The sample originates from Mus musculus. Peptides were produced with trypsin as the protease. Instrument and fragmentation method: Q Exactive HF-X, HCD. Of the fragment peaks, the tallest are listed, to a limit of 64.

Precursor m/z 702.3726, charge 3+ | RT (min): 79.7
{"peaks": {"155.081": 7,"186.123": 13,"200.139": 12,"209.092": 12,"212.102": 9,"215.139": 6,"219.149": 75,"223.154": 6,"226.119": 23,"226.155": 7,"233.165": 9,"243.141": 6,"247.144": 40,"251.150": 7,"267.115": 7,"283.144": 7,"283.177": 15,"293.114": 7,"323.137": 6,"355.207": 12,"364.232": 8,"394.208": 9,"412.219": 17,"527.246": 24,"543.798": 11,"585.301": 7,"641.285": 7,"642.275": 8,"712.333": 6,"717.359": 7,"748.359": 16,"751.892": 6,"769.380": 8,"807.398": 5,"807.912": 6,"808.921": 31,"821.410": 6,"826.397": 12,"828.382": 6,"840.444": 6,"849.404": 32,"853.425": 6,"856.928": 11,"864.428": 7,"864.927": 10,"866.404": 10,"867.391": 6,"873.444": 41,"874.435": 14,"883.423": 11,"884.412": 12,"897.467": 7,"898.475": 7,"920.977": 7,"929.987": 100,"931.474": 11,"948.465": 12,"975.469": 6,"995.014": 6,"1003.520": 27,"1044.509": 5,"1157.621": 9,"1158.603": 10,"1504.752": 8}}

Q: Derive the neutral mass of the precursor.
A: A neutral mass of 2104.096 Da follows from (m/z − 1.00728) × 3.

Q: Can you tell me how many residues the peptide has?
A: 18 residues.

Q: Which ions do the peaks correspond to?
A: {"355.207": "y3 +HAK", "585.301": "y5 +TE", "748.359": "y6 +Y", "849.404": "y7 +T", "948.465": "y8 +V", "751.892": "y13^2", "808.921": "y14^2 +N", "873.444": "y15^2 +E", "929.987": "y16^2 +L", "1003.520": "y17^2 +F", "247.144": "b2 +VF", "543.798": "b9^2", "1157.621": "b10 +A", "200.139": "y2-18", "864.428": "y15-18^2", "864.927": "y15-17^2", "920.977": "y16-18^2", "995.014": "y17-17^2", "219.149": "a2"}

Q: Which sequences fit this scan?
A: VFLENVIRDAVTYTEHAK (0.99)

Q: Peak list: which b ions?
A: b2, b9 and b10.

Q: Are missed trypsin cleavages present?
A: 1, located after R8.